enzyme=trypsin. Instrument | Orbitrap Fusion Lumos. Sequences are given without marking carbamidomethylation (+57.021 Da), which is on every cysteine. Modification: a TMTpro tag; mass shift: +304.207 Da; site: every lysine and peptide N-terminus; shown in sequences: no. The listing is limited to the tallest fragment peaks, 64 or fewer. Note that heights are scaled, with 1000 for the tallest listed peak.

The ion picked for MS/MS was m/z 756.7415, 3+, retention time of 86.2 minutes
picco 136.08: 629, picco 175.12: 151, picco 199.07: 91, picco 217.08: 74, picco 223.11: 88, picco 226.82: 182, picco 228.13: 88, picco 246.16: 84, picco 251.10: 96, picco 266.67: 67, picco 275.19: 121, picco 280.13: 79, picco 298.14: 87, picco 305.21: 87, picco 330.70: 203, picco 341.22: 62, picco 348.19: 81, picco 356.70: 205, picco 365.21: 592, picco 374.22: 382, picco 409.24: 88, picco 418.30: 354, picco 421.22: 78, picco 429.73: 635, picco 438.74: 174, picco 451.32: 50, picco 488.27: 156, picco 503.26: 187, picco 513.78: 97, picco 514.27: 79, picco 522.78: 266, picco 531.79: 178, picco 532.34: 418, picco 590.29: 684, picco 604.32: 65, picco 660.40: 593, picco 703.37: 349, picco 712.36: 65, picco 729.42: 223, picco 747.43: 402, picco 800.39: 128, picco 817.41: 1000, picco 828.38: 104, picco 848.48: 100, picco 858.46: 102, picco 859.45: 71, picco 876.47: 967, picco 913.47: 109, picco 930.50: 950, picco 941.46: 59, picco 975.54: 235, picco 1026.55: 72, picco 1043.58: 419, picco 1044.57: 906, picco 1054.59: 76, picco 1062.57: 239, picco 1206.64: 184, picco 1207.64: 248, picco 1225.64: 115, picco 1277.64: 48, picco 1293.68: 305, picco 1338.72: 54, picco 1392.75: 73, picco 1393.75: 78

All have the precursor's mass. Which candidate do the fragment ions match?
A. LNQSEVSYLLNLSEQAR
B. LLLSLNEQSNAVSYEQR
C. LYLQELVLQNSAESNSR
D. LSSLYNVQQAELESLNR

LNQSEVSYLLNLSEQAR (A). Tally of matched b and y ions: 21 for A, 2 for B, 2 for C and 2 for D.

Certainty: 0.99
Labelled peaks:
* 136.08 = Imm-Y
* 175.12 = y1+
* 199.07 = int. SE-H2O
* 217.08 = int. SE
* 223.11 = int. SY-CO
* 228.13 = int. LN
* 246.16 = y2+
* 251.10 = int. SY
* 305.21 = tag ion
* 341.22 = int. LLN
* 374.22 = y3+
* 418.30 = b1+
* 503.26 = y4+
* 513.78 = y9-NH3++
* 532.34 = b2+
* 590.29 = y5+
* 660.40 = b3+
* 703.37 = y6+
* 729.42 = b4-H2O+
* 747.43 = b4+
* 800.39 = y7-NH3+
* 817.41 = y7+
* 848.48 = a5+
* 858.46 = b5-H2O+
* 859.45 = b5-NH3+
* 876.47 = b5+
* 913.47 = y8-NH3+
* 930.50 = y8+
* 975.54 = b6+
* 1026.55 = y9-NH3+
* 1043.58 = y9+
* 1044.57 = b7-H2O+
* 1062.57 = b7+
* 1206.64 = y10+
* 1207.64 = y10+ 13C
* 1225.64 = b8+
* 1293.68 = y11+
* 1338.72 = b9+
* 1392.75 = y12+
* 1393.75 = y12+ 13C